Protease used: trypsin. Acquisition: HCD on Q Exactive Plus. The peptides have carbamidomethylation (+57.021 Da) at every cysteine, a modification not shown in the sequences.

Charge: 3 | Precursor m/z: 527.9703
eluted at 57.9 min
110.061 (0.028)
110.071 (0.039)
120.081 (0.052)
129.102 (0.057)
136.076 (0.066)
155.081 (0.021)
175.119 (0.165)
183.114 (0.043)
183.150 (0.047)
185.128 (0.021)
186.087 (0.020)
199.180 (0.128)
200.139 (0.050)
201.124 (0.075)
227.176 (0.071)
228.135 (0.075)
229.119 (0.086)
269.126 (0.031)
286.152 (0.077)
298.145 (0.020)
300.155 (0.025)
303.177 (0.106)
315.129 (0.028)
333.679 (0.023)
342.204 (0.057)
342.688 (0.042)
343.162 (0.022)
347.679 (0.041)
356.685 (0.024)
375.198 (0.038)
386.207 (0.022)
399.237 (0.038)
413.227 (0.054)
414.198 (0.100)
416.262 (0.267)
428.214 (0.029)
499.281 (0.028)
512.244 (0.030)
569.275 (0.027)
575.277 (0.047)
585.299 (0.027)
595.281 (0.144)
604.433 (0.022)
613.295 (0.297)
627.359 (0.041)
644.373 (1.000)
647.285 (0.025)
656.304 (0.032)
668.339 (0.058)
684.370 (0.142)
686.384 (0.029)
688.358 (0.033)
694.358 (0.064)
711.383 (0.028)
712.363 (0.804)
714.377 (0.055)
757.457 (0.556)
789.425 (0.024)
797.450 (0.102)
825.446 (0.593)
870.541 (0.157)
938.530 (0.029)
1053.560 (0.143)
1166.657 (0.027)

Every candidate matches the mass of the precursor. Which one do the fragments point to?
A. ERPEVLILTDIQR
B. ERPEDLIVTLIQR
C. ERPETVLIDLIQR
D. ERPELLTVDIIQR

Answer: C

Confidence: very strong, 99%
Assigned peaks:
- y1+, 175.119
- int TV-H2O, 183.114
- int LI-CO, 199.180
- int TV, 201.124
- int LI, 227.176
- int ID, 229.119
- b2-NH3+, 269.126
- b2+, 286.152
- b5-H2O++, 298.145
- y2+, 303.177
- int LID, 342.204
- b6-H2O++, 347.679
- b6++, 356.685
- y3-NH3+, 399.237
- b7++, 413.227
- y3+, 416.262
- b4+, 512.244
- a5+, 585.299
- b5-H2O+, 595.281
- b5+, 613.295
- y5+, 644.373
- a6+, 684.370
- b6-H2O+, 694.358
- b6+, 712.363
- y6+, 757.457
- a7+, 797.450
- b7+, 825.446
- y7+, 870.541
- b8+, 938.530
- b9+, 1053.560